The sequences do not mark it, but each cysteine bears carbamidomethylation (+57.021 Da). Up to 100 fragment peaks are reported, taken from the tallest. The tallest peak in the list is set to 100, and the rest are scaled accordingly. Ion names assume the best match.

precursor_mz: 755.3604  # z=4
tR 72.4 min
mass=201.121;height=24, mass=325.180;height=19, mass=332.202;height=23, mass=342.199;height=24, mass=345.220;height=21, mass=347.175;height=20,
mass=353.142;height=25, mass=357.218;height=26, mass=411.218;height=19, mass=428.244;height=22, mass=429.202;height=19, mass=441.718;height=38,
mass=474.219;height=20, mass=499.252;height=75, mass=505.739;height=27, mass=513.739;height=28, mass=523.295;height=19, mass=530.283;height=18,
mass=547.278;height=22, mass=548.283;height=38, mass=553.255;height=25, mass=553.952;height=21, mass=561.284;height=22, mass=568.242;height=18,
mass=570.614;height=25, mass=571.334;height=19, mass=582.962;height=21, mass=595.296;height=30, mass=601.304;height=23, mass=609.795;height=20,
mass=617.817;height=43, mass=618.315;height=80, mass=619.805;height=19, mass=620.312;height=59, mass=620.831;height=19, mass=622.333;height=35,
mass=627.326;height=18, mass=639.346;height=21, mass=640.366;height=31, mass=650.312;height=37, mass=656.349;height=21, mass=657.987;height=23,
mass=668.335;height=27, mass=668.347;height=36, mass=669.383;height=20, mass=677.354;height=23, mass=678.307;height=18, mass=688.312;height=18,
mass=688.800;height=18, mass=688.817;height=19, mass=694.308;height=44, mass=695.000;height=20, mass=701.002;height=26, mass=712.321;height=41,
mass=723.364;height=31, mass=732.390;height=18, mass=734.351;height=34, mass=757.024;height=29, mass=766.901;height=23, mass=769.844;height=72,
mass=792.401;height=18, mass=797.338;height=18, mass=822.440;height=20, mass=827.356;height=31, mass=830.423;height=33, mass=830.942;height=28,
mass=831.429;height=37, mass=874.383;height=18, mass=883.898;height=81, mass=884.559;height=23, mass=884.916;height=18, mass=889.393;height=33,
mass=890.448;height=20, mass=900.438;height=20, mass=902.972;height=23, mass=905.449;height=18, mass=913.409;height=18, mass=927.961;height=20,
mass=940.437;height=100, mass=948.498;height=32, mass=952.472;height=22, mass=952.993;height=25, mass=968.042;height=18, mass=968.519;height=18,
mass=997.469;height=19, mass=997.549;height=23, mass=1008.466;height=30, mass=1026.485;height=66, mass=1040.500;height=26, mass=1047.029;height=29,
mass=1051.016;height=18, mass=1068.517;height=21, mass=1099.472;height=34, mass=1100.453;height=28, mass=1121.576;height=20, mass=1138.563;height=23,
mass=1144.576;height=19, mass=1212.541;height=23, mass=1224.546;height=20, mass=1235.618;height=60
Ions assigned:
y8 1099.47
y9 1212.54
y10^2+ 688.31
y11^2+ 769.84
y12^2+ 827.36
y13^2+ 883.90
y14^2+ 940.44
y16^2+ 1040.50
b7 712.32
b10 1026.49
b10^2+ 513.74
b7-18 694.31
b10-18 1008.47
b11-18^2+ 561.28
b12-17 1235.62
b12-18^2+ 617.82
b12-17^2+ 618.32
internal LLD 342.20
y10^2+ isotope 688.82
Proposed sequence: GEKPNGEINSILLDYYLWDYAHDHR (prob. 90%)
Modifications: none
Elemental formula: C137H196N36O42
Theoretical neutral mass: 3017.4308 Da
Precursor error: -6.1 ppm
Intensity explained: 30%
Bond coverage: 10 of 24
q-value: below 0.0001
Protein match: Queuosine 5'-phosphate N-glycosylase/hydrolase (QNG1, Q5T6V5)
Location: 301-325
Taxon: Homo sapiens
Residues the ladder does not order: G1-E7, I8-N9, W18-R25

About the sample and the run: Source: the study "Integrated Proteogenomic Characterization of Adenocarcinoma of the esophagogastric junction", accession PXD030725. The sample was prepared from Homo sapiens. Sample conditions: material: esophagogastric junction tissue. Peptides were produced with trypsin as the protease. Spectra were acquired on autoflex.